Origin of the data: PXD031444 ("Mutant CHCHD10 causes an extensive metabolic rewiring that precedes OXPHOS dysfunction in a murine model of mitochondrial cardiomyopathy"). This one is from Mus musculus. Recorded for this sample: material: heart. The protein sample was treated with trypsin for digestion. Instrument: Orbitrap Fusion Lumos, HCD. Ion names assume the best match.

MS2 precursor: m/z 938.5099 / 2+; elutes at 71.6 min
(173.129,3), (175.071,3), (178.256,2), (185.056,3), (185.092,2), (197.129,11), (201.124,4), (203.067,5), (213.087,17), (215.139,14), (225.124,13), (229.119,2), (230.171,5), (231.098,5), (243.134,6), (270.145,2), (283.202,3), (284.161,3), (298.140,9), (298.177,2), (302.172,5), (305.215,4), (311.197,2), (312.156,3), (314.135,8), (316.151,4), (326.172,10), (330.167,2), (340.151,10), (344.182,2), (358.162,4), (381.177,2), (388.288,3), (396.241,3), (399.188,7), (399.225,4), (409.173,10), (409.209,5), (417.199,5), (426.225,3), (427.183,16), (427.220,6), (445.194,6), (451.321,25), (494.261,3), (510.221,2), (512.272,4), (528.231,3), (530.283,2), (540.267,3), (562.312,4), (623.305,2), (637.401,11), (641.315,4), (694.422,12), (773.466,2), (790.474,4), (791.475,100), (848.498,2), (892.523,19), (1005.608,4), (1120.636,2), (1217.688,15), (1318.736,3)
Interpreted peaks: 451.321 y1 | 637.401 y2 | 694.422 y3 | 791.475 y4 | 892.523 y5 | 1005.608 y6 | 1120.636 y7 | 1217.688 y8 | 1318.736 y9 | 243.134 b2 | 358.162 b3 | 445.194 b4 | 773.466 y4-H2O | 225.124 b2-H2O | 340.151 b3-H2O | 427.183 b4-H2O | 540.267 b5-H2O | 641.315 b6-H2O | 215.139 a2 | 330.167 a3 | 417.199 a4 | 173.129 int SI-CO | 175.071 int DS-CO | 185.056 int DS-H2O | 185.092 int PD-CO | 201.124 int SI | 203.067 int DS | 213.087 int PD | 229.119 int LD | 284.161 int SIT-H2O | 298.140 int LDS-H2O | 302.172 int SIT | 314.135 int TPD | 316.151 int LDS | 326.172 int PDI | 399.225 int SITP | 427.220 int ITPD | 305.215 intact tag
ID: ELDSITPDITPGWK[TMTpro]
Match confidence: 99%
Other possibilities: n/a
Formula: C79[13C]7H135N17[15N]2O27 | Precursor error: +5.4 ppm | Explained intensity: 79% | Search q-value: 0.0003 | From protein: MICOS complex subunit Mic60 (Immt, Q8CAQ8) | Position in protein: 371-384 | Precursor neutral mass: 1875.005 Da | Stretches of unproven order: E1-L2